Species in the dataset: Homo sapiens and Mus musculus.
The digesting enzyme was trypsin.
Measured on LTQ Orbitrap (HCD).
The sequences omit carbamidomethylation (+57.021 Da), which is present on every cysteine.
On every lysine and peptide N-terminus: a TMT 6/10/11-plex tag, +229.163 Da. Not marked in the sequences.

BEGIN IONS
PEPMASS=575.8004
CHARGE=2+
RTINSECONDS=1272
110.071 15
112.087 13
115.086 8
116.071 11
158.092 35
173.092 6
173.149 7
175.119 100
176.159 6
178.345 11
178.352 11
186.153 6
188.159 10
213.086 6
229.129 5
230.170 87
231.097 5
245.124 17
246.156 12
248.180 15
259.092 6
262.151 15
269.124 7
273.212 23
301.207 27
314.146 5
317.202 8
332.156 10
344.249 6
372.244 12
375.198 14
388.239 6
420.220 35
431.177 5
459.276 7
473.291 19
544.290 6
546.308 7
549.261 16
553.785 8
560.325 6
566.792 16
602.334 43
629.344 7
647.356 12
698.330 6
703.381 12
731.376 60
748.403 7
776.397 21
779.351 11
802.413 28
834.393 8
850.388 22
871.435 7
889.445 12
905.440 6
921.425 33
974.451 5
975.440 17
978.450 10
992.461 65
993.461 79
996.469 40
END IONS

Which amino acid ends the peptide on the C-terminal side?
Residue: arginine (R).

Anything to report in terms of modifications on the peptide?
None.

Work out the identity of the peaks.
y1 175.119, y2 262.151, y4 420.220, y5 549.261, y7 779.351, y8 850.388, b1 301.207, b2 372.244, b3 473.291, b4 602.334, b5 731.376, b6 802.413, b7 889.445, y1-NH3 158.092, y2-NH3 245.124, y3-NH3 332.156, b7-H2O 871.435, a1 273.212, a2 344.249, a5 703.381, parent-H2O^2 566.792, internal AT 173.092, internal TE-H2O 213.086, internal TE 231.097, internal EE 259.092, internal ATEE 431.177, imm R-NH3 112.087, tag ion 230.170

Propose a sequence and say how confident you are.
AATEEASSR
Reliability: very high, 99%

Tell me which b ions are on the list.
b1, b2, b3, b4, b5, b6 and b7.

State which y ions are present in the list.
y1, y2, y4, y5, y7 and y8.

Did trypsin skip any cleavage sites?
No.